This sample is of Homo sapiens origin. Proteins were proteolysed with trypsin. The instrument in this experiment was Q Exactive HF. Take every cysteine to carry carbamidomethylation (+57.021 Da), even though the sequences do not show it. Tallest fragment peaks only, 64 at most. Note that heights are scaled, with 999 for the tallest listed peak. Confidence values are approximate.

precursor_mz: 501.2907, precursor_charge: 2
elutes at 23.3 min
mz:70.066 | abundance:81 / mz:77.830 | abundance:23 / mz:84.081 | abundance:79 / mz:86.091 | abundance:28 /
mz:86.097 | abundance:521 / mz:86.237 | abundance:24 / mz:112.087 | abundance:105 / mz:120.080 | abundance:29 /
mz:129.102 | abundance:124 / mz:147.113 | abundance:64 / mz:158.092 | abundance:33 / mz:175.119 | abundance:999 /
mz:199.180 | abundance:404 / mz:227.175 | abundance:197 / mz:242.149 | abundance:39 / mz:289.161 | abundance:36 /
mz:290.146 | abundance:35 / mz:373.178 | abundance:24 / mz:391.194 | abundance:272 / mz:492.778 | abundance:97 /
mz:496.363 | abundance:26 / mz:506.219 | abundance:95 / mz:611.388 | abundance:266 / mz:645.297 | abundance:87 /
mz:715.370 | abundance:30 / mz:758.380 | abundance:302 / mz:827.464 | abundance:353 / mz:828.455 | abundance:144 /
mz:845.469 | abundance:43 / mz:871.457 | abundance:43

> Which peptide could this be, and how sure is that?
LLLRDTDR (almost certain)

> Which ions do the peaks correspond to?
175.119 -> y1, 86.097 -> imm L/I, 199.180 -> a2, 827.464 -> b7, 758.380 -> y6-17, 391.194 -> y3, 611.388 -> b5, 227.175 -> b2, 112.087 -> imm R-17, 492.778 -> p-17^2, 506.219 -> y4, 645.297 -> y5-17, 871.457 -> y7-17, 290.146 -> y2, 158.092 -> y1-17, 496.363 -> b4

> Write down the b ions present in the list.
b2, b4, b5 and b7.

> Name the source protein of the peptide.
Inter-alpha-trypsin inhibitor heavy chain H4 (ITIH4, Q14624), residues 859 to 866.